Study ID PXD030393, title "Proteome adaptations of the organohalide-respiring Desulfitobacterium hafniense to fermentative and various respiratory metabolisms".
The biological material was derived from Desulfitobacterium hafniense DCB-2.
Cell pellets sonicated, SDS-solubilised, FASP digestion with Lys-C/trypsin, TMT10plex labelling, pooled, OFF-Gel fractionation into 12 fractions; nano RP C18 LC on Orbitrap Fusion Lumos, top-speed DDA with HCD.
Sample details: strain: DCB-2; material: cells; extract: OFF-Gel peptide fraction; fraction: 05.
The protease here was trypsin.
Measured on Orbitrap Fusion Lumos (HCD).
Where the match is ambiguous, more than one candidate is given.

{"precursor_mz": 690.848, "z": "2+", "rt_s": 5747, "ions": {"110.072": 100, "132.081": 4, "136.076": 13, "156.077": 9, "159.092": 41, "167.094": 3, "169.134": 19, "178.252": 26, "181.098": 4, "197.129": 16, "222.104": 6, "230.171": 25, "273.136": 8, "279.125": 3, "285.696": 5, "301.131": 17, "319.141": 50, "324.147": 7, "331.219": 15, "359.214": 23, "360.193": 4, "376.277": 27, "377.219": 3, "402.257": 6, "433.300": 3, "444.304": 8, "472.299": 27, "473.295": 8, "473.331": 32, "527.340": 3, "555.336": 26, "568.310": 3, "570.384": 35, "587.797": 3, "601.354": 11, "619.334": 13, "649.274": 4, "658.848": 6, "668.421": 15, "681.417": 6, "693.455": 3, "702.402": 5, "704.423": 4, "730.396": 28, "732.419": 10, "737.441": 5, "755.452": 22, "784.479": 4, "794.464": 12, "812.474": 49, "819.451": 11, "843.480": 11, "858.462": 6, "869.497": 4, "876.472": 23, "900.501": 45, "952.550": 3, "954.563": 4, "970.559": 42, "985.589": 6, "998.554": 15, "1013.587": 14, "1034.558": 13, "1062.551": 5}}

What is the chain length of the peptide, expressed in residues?
A total of 9 residues.

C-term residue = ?
Tyrosine (Y)

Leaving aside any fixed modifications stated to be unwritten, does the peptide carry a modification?
Yes, it has a TMT 6/10/11-plex tag on the N-terminus and oxidation on M3.

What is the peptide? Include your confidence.
1. [TMT6plex]-ELM[Oxidation]LSGWHY | secure

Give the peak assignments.
y2 at 319.14, y5 at 649.27, b1 at 359.21, b2 at 472.30, b3 at 619.33, b4 at 732.42, b5 at 819.45, b6 at 876.47, b7 at 1062.55, y2-H2O at 301.13, b3-CH4SO at 555.34, b4-CH4SO at 668.42, b5-CH4SO at 755.45, b6-CH4SO at 812.47, b6-H2O at 858.46, b7-CH4SO at 998.55, a1 at 331.22, a2 at 444.30, a4 at 704.42, a7 at 1034.56, parent-CH4SO²⁺ at 658.85, immonium H at 110.07, immonium Y at 136.08, immonium W at 159.09, whole tag at 230.17